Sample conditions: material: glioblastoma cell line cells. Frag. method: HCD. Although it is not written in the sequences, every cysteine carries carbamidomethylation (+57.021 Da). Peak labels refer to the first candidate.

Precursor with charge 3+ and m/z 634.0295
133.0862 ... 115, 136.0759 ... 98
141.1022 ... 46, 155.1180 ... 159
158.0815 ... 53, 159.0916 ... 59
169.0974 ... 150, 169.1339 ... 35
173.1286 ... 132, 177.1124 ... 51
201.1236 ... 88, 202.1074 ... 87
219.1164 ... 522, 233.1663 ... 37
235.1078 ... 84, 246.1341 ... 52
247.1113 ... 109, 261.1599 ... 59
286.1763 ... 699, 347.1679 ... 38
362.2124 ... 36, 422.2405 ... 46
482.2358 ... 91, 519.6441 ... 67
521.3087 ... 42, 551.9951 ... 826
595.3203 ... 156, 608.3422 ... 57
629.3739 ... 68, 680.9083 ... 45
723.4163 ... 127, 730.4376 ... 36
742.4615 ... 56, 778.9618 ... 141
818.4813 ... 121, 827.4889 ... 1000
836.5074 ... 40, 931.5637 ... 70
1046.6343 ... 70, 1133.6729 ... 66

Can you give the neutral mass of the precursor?
Mass (neutral) 1899.067 Da, computed as (m/z − 1.00728) × 3.

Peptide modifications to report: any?
Yep: oxidation on M1.

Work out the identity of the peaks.
| m/z | ion |
|---|---|
| 136.0759 | imm(Y) |
| 219.1164 | a2 |
| 247.1113 | b2 |
| 362.2124 | y6^2 |
| 422.2405 | internal PPVQ |
| 482.2358 | y4 |
| 519.6441 | y14^3 |
| 521.3087 | internal PPVQV |
| 551.9951 | y15^3 |
| 595.3203 | y5 |
| 608.3422 | internal PPVQVS |
| 680.9083 | y12^2 |
| 723.4163 | y6 |
| 730.4376 | y13^2 |
| 778.9618 | y14^2 |
| 818.4813 | y7-H2O |
| 827.4889 | y15^2 |
| 836.5074 | y7 |
| 931.5637 | y8-H2O |
| 1046.6343 | y9 |
| 1133.6729 | y10 |

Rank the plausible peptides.
M(ox)VPPVQVSPLIKLGRYS, 0.99